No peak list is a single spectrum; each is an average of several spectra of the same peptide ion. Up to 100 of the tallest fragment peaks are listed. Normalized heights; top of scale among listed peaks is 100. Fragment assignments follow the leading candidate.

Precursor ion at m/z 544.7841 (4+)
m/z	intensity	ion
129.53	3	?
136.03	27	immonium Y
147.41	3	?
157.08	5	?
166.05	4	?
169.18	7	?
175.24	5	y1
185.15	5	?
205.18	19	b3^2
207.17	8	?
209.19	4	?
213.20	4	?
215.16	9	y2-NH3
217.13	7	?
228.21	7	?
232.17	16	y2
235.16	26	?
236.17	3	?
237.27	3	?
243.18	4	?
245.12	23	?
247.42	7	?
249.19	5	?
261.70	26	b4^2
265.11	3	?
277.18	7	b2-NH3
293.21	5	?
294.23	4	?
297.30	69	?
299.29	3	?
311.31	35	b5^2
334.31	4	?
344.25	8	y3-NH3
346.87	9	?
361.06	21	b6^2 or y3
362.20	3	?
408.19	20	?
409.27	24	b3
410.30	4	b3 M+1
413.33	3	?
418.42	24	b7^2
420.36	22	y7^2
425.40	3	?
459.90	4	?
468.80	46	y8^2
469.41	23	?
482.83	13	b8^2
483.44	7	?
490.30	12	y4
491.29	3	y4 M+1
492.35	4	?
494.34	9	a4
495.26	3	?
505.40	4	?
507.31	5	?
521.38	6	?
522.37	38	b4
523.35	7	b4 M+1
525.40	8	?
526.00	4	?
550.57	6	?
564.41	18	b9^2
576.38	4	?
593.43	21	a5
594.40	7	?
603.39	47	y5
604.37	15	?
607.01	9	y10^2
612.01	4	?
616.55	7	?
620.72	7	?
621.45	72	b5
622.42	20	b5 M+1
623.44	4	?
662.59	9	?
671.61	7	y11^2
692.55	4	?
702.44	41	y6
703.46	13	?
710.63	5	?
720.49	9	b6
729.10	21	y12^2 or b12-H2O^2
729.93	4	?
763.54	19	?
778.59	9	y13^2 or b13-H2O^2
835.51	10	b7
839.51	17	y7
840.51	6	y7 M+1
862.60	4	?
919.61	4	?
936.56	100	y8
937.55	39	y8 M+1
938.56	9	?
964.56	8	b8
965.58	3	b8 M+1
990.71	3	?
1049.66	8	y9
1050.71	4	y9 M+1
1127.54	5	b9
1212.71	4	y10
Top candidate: HRDLVVDEYLPHVLEEGR [very strong, 99%]
Chemical formula: C96H150N28O30; Order not fixed by the main ion series: H1-D3

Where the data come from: The sample derives from Zea mays. The technique used to fragment the peptides was HCD. Expect fragment mass errors of up to 0.5 m/z.